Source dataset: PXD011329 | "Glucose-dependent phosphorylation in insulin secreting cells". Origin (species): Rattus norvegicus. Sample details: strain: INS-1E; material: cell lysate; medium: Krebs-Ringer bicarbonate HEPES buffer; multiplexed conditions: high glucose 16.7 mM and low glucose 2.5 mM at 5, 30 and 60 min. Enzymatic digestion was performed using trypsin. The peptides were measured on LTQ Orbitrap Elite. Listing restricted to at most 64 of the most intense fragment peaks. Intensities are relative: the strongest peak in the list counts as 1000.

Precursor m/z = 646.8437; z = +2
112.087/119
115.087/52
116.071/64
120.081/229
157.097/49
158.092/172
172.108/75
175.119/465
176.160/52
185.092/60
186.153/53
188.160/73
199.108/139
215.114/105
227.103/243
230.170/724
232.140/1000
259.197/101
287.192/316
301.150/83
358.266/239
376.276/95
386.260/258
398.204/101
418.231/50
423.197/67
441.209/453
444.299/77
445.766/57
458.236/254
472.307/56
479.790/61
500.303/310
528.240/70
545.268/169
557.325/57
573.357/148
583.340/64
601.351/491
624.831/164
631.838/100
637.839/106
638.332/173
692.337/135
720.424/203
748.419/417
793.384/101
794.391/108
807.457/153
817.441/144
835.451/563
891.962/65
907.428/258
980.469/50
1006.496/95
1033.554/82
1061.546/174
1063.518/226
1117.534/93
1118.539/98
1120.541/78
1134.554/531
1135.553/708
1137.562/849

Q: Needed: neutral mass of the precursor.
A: It comes to 1291.673 Da, via (m/z − 1.00728) × 2.

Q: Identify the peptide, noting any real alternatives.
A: [TMT6plex]-GVNTFSPEGR
How sure: 99%

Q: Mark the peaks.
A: y2+ at 232.140; cleaved tag at 230.170; b6+ at 835.451; b4+ at 601.351; y1+ at 175.119; y4-NH3+ at 441.209; b5+ at 748.419; b1+ at 287.192; b3+ at 500.303; y8+ at 907.428; b2+ at 386.260; y4+ at 458.236; int PE at 227.103; a2+ at 358.266; imm. F at 120.081; a5+ at 720.424; b8+ at 1061.546; prec-NH3++ at 638.332; y1-NH3+ at 158.092; y5+ at 545.268; a6+ at 807.457; a4+ at 573.357; b6-H2O+ at 817.441; int PE-CO at 199.108; y6+ at 692.337; imm. R-NH3 at 112.087; prec-H2O++ at 637.839; y2-NH3+ at 215.114; y7+ at 793.384; a1+ at 259.197; y9+ at 1006.496; a8+ at 1033.554; y5-NH3+ at 528.240; b4-H2O+ at 583.340; int SP at 185.092; a3+ at 472.307; int SP-CO at 157.097

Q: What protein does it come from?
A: Proteasome subunit alpha type-5 (Psma5, P34064), residues 11 to 20.